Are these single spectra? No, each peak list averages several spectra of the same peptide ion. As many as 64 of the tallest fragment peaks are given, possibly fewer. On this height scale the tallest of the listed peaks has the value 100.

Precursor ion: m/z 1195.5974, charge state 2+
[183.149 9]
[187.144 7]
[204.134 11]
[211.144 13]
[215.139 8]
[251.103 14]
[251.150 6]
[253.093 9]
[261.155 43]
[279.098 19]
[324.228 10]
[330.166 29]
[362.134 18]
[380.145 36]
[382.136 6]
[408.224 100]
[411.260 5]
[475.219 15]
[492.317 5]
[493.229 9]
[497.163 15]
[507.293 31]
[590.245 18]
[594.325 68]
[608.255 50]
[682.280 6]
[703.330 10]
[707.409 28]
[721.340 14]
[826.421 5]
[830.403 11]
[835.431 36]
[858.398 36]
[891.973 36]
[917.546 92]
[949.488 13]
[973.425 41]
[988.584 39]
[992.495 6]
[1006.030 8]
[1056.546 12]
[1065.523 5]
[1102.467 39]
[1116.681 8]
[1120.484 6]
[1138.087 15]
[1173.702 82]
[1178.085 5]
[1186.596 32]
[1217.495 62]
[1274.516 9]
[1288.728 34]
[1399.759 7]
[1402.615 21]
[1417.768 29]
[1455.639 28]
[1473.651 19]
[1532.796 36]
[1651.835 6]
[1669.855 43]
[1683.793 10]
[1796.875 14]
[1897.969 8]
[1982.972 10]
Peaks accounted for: 408.22 is y4; 917.55 is y9; 1173.70 is y12; 594.33 is y6; 1217.50 is b10; 608.26 is b5; 1669.86 is y16; 261.16 is y3; 973.43 is b8; 988.58 is y10; 1102.47 is b9; 380.15 is b3; 1532.80 is y15; 835.43 is y16++; 858.40 is b7; 891.97 is y17++; 1288.73 is y13; 1186.60 is precursor-H2O++; 507.29 is y5; 1417.77 is y14; 330.17 is int. TLD; 707.41 is y7; 1455.64 is b13-H2O; 1402.62 is b12; 1473.65 is b13; 279.10 is b2; 362.13 is b3-H2O; 590.25 is b5-H2O; 497.16 is int. HDED; 1138.09 is y21++; 475.22 is b4-H2O; 721.34 is b6; 251.10 is a2; 1796.88 is b16; 211.14 is int. PL; 949.49 is y18++; 1056.55 is y20++; 830.40 is a7; 204.13 is y2; 1982.97 is b18; 324.23 is int. PLL; 703.33 is b6-H2O; 1683.79 is b15; 493.23 is b4; 1274.52 is b11; 183.15 is int. PL-CO; 253.09 is int. HD; 1897.97 is y18; 1006.03 is y19++; 215.14 is int. TL; 1116.68 is y11; 187.14 is int. TL-CO; 1399.76 is y14-H2O; 382.14 is int. HDE; 1651.84 is y16-H2O; 251.15 is int. IH; 1065.52 is b19++; 826.42 is y16-H2O++; 411.26 is int. PLLS
Match: DYTLDIHDEDGKAPLLSVFGGK 0.99
Mods: none; Calculated monoisotopic mass: 2389.1802 Da; Explained intensity: 98%; Residues whose order the peaks leave open: P14-L15, G21-K22

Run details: Sample organism: Escherichia coli. Peptides were fragmented with HCD.